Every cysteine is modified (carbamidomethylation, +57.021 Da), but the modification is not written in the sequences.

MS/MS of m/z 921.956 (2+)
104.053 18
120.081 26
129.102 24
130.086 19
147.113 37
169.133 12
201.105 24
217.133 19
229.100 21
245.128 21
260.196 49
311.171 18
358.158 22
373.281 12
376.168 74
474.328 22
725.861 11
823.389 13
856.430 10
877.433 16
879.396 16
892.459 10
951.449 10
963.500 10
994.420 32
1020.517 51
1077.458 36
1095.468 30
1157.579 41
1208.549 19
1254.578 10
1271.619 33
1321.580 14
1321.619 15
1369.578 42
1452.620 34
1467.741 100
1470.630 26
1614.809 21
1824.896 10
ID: MPFPVNHGASSEDTLLK 99%
Labelled peaks:
y14 1467.74
b3 376.17
y10 1020.52
y2 260.20
b13 1369.58
y11 1157.58
y1 147.11
b14-H2O 1452.62
y12 1271.62
immonium F 120.08
b14 1470.63
y1-H2O 129.10
a2 201.11
y4 474.33
b3-H2O 358.16
y15 1614.81
b2 229.10
internal-PF 245.13
y1-NH3 130.09
internal-PF-CO 217.13
immonium M 104.05
internal-PVN 311.17
b7 823.39
y3 373.28
y14-NH3^2 725.86
y8 892.46
y16^2 856.43
b9 951.45
y9 963.50

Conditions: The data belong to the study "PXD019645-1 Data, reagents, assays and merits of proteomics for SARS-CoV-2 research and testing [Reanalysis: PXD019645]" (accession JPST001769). The digesting enzyme was trypsin. Acquisition was done on Orbitrap Fusion Lumos.